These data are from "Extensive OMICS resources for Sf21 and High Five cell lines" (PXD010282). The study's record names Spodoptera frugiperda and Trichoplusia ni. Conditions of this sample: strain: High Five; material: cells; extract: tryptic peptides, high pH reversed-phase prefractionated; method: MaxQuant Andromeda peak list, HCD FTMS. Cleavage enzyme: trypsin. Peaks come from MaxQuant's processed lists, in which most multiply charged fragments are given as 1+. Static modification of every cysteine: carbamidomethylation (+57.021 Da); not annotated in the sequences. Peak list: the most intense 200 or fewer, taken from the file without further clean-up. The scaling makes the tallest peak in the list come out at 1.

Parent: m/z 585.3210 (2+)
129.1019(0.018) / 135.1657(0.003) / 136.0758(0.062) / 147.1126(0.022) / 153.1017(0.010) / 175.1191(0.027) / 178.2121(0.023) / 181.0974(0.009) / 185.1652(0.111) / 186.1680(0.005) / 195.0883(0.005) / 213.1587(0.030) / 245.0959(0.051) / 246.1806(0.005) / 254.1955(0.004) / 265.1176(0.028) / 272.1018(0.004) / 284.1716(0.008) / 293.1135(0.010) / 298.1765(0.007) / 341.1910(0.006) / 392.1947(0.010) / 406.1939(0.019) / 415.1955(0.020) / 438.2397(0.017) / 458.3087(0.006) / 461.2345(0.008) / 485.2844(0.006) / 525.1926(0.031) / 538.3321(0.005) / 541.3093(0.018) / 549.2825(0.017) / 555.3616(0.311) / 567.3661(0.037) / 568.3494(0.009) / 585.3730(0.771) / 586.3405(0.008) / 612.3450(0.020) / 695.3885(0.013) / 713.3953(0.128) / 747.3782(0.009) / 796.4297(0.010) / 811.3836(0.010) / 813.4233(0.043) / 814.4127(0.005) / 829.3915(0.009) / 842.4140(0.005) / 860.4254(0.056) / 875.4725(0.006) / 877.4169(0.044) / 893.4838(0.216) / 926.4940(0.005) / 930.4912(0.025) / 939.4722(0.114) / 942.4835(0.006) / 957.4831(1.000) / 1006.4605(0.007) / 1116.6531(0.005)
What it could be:
1) LVPM[Oxidation]TASLGHK (secure)
Elemental formula: C51H88N14O15S; Precursor error: +0.0 ppm; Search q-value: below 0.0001; From protein: Alcohol dehydrogenase [NADP(+)]-like isoform X1 (LOC113492328, A0A7E5VBD0); Taxon: Trichoplusia ni; Order not fixed by the main ion series: L1-V2, S7-L8
Peak assignments:
y1-18 129.1019
y1 147.1126
a2 185.1652
a2 isotope 186.1680
internal-GH 195.0883
b2 213.1587
internal-PM[Oxidation] 245.0959
y2 284.1716
y3 341.1910
y5 541.3093
y6 612.3450
y7-18 695.3885
y7 713.3953
y8-64 796.4297
y8-18 842.4140
y8 860.4254
y9-64 893.4838
y9-18 939.4722
y9 957.4831